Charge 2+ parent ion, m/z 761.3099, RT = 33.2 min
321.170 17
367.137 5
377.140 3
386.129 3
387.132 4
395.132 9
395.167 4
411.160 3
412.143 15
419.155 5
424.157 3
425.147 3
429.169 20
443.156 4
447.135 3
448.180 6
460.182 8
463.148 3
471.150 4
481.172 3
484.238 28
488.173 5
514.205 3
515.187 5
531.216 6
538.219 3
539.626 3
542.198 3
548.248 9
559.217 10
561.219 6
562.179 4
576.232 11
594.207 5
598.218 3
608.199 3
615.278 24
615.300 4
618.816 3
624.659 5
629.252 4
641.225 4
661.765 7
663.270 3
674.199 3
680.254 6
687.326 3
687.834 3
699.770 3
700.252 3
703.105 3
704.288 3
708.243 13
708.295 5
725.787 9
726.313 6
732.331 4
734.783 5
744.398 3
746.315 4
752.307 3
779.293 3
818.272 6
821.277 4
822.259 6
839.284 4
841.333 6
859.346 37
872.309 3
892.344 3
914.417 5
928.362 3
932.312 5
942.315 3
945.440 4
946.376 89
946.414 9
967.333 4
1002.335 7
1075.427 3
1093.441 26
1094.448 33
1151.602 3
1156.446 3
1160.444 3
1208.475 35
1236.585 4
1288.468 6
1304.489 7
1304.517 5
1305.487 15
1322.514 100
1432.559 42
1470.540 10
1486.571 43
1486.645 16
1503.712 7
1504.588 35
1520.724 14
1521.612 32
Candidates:
1. AQNDFSDEMYSSK | 99%
Elemental formula: C63H92N16O26S
Precursor mass error: -2.4 ppm
Explained intensity: 59%
Bonds covered: 10 of 12
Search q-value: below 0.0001
Source protein: Complement component C7 (c7a, A0A8C9X028)
Location: 195-207
Neutral mass: 1520.605 Da
Residues the ladder does not order: D7-E8, S12-K13
Fragment annotation: y3 (321.170) | b4-18 (411.160) | b4-17 (412.143) | b4 (429.169) | int. SDEM (463.148) | y4 (484.238) | y9-18(2+) (538.219) | b5-17 (559.217) | b5 (576.232) | y5 (615.278) | y11(2+) (661.765) | b6 (663.270) | y12(2+) (725.787) | y6-18 (726.313) | precursor-18(2+) (752.307) | y7-18 (841.333) | y7 (859.346) | y8-18 (928.362) | y8 (946.376) | y9-18 (1075.427) | y9 (1093.441) | y9 M+1 (1094.448) | y10 (1208.475) | b11 (1288.468) | y11-18 (1304.517) | y11-17 (1305.487) | y11 (1322.514) | y12-18 (1432.559) | precursor (1521.612)

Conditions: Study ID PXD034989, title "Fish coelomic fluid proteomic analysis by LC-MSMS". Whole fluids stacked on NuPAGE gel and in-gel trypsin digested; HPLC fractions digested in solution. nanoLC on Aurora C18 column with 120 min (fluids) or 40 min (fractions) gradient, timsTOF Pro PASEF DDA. For digestion, trypsin was used. The peptides were measured on timsTOF Pro.